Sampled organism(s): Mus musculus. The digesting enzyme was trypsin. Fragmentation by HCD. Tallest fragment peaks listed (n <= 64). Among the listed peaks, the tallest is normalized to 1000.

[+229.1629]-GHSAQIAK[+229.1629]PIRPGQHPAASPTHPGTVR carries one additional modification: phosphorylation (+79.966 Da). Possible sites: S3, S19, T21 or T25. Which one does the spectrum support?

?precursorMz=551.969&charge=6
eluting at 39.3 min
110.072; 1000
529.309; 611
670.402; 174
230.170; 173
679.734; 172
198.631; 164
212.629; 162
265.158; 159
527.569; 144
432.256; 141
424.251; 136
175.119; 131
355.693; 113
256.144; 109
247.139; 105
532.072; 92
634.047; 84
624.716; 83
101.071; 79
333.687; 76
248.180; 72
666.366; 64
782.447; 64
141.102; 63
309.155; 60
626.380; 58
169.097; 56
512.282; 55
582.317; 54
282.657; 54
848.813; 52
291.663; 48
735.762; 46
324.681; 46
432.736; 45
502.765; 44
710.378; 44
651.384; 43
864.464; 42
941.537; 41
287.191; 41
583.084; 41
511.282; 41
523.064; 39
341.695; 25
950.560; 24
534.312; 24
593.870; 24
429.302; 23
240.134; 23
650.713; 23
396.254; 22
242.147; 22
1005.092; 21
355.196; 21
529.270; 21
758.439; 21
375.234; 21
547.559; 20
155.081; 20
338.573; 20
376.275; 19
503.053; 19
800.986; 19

S19, not T21, is consistent with y8(2+) at 432.736 and y8 at 864.464. Evidence: y5(2+) at 265.158, y4 at 432.256 and y5 at 529.309. Fits S19. Does not fit T25. It is S19, and not S3, that fits b3(2+) at 256.144, b5(2+) at 355.693 and b15(3+) at 679.734. Site = S19; peptide = [+229.1629]-GHSAQIAK[+229.1629]PIRPGQHPAAS[+79.9663]PTHPGTVR.

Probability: 99%
Interpreted peaks: 175.12 (y1), 375.23 (y3), 432.26 (y4), 529.31 (y5), 265.16 (y5(2+)), 666.37 (y6), 333.69 (y6(2+)), 864.46 (y8), 432.74 (y8(2+)), 287.19 (b1), 424.25 (b2), 212.63 (b2(2+)), 511.28 (b3), 256.14 (b3(2+)), 582.32 (b4), 291.66 (b4(2+)), 710.38 (b5), 355.69 (b5(2+)), 626.38 (b8(2+)), 950.56 (b14(2+)), 634.05 (b14(3+)), 679.73 (b15(3+)), 735.76 (b17(3+)), 512.28 (y5-17), 324.68 (y6-18(2+)), 502.77 (y10-98(2+)), 247.14 (b3-18(2+)), 282.66 (b4-18(2+)), 800.99 (b11-17(2+)), 396.25 (a2), 141.10 (int. PA-28), 155.08 (int. PG), 169.10 (int. PA), 240.13 (int. PAA), 355.20 (int. PGTV), 429.30 (int. AK[+229.1629]), 101.07 (imm. Q), 110.07 (imm. H), 230.17 (whole tag)